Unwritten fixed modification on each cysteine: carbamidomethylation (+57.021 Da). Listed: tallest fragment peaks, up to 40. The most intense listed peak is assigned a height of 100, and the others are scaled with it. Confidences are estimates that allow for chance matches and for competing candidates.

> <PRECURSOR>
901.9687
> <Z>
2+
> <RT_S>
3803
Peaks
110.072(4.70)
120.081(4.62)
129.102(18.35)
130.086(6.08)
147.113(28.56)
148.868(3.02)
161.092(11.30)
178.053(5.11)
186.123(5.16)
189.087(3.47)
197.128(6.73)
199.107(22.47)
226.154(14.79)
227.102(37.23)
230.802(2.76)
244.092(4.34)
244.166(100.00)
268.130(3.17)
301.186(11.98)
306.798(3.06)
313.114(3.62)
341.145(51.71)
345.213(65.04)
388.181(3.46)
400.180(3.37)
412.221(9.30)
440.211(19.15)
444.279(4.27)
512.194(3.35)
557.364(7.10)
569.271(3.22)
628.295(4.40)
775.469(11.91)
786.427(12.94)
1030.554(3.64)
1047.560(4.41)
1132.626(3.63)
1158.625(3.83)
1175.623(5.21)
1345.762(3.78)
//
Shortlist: {"TSPENVQ[+0.9840]DRFALVTPK": 0.70, "TSPENVQDR[+0.9840]FALVTPK": 0.25}
The site of the modification is ambiguous.
Explained peaks for the first candidate:
m/z 244.17: y2
m/z 345.21: y3
m/z 341.15: PEN internal
m/z 227.10: PE internal
m/z 147.11: y1
m/z 199.11: TP internal
m/z 440.21: PENV internal
m/z 129.10: y1-H2O
m/z 226.15: y2-H2O
m/z 775.47: y7
m/z 161.09: a2
m/z 557.36: y5
m/z 130.09: y1-NH3
m/z 120.08: F immonium
m/z 628.30: b6
m/z 244.09: EN internal
m/z 444.28: y4
m/z 1158.63: y10-NH3
m/z 189.09: b2
m/z 512.19: b5-NH3
m/z 268.13: b3-H2O

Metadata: The sample derives from Homo sapiens. Experimental condition: material: colon tissue; method: LC-MS/MS, Q Exactive HF. enzyme=trypsin. The method of fragmentation was HCD.